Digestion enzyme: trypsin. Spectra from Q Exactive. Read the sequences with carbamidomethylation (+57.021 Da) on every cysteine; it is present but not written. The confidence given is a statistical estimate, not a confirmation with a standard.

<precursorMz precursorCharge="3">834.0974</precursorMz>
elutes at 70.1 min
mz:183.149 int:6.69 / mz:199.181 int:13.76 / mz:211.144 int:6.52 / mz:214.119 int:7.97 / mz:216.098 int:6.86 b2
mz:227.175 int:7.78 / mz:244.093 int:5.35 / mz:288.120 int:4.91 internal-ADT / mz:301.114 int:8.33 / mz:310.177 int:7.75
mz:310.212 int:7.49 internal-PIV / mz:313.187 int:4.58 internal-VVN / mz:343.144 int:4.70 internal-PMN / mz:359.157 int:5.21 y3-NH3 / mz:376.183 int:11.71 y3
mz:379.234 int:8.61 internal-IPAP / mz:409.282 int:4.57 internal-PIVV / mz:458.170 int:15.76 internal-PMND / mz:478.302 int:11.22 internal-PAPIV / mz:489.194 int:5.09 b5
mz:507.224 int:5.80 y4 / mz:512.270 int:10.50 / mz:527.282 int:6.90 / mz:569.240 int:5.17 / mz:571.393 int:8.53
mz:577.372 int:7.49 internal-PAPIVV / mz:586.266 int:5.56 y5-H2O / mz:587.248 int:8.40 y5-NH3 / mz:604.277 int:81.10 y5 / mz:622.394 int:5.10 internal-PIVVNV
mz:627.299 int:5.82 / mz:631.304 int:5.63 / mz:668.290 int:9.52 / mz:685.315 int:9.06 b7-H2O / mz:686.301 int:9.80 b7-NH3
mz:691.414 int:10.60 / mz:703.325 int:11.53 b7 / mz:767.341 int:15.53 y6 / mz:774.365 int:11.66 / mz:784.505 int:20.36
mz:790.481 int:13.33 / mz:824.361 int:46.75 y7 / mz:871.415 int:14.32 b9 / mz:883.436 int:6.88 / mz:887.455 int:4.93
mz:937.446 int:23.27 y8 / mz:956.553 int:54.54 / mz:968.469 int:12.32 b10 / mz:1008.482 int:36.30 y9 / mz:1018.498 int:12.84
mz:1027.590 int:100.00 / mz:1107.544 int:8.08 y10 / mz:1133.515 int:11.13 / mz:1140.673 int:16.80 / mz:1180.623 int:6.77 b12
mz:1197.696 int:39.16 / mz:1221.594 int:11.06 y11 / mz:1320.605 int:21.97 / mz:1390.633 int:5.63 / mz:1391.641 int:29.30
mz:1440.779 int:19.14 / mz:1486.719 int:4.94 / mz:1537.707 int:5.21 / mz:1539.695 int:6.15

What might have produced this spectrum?
TNSADTIPAPIVVNVAIGYPMNDK - 0.99
Further peaks fit a co-eluting peptide: KFAWDMLFDTTYK/2 at m/z 833.40, with y2 310.177, y4 512.270, y5 627.299, y6 774.365, y7 887.455, y8 1018.498, y9 1133.515, y11 1390.633, y12 1537.707